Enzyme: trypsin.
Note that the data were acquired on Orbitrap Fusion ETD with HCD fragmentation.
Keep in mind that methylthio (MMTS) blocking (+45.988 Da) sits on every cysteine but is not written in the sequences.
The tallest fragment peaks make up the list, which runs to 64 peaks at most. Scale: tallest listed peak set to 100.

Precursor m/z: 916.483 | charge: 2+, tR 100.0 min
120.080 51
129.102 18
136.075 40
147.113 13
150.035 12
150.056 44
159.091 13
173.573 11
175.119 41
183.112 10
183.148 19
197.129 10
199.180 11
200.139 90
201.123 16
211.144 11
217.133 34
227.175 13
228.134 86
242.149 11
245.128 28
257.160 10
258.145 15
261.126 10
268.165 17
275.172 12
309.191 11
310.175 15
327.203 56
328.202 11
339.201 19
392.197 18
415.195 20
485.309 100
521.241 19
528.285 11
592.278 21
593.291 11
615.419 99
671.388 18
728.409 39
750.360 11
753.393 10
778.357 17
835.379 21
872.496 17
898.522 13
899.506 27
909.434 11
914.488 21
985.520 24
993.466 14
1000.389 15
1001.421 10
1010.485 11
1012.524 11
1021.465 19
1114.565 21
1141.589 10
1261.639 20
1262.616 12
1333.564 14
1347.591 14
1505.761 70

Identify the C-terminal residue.
Lysine (K).

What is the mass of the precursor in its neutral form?
1830.951 Da, which is the difference m/z − 1.00728 multiplied by 2.

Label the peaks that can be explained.
120.080 -> immonium F; 129.102 -> y1-H2O; 147.113 -> y1; 159.091 -> immonium W; 183.148 -> internal PI-CO; 197.129 -> internal VP; 200.139 -> a2; 211.144 -> internal PI; 217.133 -> internal PF-CO; 228.134 -> b2; 242.149 -> internal IQ; 245.128 -> internal PF; 257.160 -> y2-H2O; 258.145 -> y2-NH3; 275.172 -> y2; 309.191 -> b3-H2O; 310.175 -> b3-NH3; 327.203 -> b3; 339.201 -> internal PIQ; 392.197 -> internal PFF; 485.309 -> y4; 521.241 -> internal PFFE; 592.278 -> internal PFFEA; 671.388 -> y5; 728.409 -> y6; 778.357 -> internal PFFEAW; 914.488 -> y7; 985.520 -> y8; 1114.565 -> y9; 1261.639 -> y10; 1505.761 -> y12

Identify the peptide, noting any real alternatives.
NLVPFFEAWGWPIQK (confidence 0.99)

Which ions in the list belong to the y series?
y1, y2, y4, y5, y6, y7, y8, y9, y10 and y12.

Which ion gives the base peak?
The signal at m/z 485.309 is annotated y4: the last 4 residues (PIQK), charge 1+.

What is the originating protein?
TRPM8 channel-associated factor 2 (Tcaf2, Q921K8), residues 881 to 895.